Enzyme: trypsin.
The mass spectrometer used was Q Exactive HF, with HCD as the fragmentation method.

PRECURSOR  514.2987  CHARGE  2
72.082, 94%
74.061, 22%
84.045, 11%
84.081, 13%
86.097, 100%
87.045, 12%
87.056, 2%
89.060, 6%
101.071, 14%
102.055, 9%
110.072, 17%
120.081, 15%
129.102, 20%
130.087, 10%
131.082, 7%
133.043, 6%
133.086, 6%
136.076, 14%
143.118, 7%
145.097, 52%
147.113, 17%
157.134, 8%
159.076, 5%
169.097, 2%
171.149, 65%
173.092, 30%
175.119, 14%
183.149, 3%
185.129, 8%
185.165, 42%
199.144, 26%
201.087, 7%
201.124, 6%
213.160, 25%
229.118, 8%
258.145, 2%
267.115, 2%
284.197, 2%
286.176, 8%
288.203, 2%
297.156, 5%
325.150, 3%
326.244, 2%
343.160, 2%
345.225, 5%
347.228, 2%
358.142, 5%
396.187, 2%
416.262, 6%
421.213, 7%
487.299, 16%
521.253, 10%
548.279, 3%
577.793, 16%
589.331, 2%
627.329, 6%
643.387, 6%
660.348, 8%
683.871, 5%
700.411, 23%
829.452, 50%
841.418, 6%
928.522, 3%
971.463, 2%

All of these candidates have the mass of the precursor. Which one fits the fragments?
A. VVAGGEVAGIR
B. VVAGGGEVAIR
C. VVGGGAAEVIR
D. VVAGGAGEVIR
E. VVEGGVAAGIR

E, i.e. VVEGGVAAGIR. The b and y ions that match come to 7 for A, 5 for B, 5 for C, 5 for D and 10 for E.

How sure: 0.99
Annotation:
ion	m/z
imm. V	72.08
imm. E-18	84.05
imm. L/I	86.10
imm. E	102.06
a2	171.15
y1	175.12
b2	199.14
internal VE-28	201.12
internal VE	229.12
y2	288.20
internal VEGG	343.16
y3	345.23
y4	416.26
y5	487.30
y7	643.39
y8	700.41
y9	829.45
y10	928.52